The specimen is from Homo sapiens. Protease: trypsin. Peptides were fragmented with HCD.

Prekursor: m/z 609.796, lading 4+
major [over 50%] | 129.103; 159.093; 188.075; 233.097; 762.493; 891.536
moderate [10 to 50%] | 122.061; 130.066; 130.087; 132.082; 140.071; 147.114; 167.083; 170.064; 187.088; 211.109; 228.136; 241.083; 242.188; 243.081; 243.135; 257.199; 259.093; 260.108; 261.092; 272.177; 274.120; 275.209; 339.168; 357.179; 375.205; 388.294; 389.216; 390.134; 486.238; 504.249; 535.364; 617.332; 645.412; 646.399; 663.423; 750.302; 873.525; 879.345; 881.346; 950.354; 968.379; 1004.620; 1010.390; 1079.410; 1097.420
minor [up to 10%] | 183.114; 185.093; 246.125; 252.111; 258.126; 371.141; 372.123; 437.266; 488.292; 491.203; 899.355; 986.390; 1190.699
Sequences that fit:
* MEEMQQHNMSWIEVQFLKK (prob. 99%)
PTMs: none
Elemental formula: C107H166N28O31S3
Monoisotopic mass: 2435.1436 Da
Explained intensity: 70%
From protein: E3 ubiquitin-protein ligase ARIH1 (ARIH1, Q9Y4X5)
Species: Homo sapiens
Labelled peaks:
129.103,y1-H2O
130.087,y1-NH3
147.114,y1
159.093,imm W
228.136,int. VQ
233.097,a2
241.083,int. EE-H2O
242.188,int. LK
243.081,b2-H2O
243.135,int. IE
246.125,int. SW-CO
252.111,int. HN
257.199,y2-H2O
259.093,int. EE
260.108,int. MQ
261.092,b2
274.120,int. SW
275.209,y2
339.168,int. EVQ-H2O
357.179,int. EVQ
372.123,b3-H2O
375.205,int. VQF
388.294,y3
390.134,b3
437.266,y7-H2O^2
488.292,int. VQFL
504.249,int. EVQF
535.364,y4
646.399,y5-NH3
663.423,y5
762.493,y6
873.525,y7-H2O
891.536,y7
1004.620,y8
1010.390,b8-H2O
1190.699,y9